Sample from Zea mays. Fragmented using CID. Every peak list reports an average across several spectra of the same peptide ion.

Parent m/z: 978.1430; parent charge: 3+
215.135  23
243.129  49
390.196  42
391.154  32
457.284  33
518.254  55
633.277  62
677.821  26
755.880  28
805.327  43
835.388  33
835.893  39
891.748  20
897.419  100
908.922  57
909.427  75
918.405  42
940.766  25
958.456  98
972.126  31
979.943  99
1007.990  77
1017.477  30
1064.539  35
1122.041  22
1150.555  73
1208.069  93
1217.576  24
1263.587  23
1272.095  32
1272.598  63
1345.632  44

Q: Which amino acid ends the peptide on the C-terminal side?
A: R, that is, arginine.

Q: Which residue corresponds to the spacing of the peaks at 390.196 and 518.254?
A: Observed difference: 128.058. Matching residue: glutamine (Q). Residue mass: 128.059.

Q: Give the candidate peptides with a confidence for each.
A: LEFQDGDLVVFSEVHGMTELNDGKPR, probability 0.99

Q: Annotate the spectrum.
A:
| m/z | ion |
|---|---|
| 457.284 | y4 |
| 1217.576 | y11 |
| 677.821 | y12++ |
| 835.388 | y15++ |
| 908.922 | y16++ |
| 958.456 | y17++ |
| 1007.990 | y18++ |
| 1064.539 | y19++ |
| 1122.041 | y20++ |
| 1150.555 | y21++ |
| 1208.069 | y22++ |
| 1272.095 | y23++ |
| 1345.632 | y24++ |
| 897.419 | y24+++ |
| 243.129 | b2 |
| 390.196 | b3 |
| 518.254 | b4 |
| 633.277 | b5 |
| 805.327 | b7 |
| 918.405 | b8 |
| 1017.477 | b9 |
| 215.135 | a2 |
| 972.126 | prec-H2O+++ |
| 391.154 | FQD internal |
| 835.893 | y15++ M+1 |
| 909.427 | y16++ M+1 |
| 1272.598 | y23++ M+1 |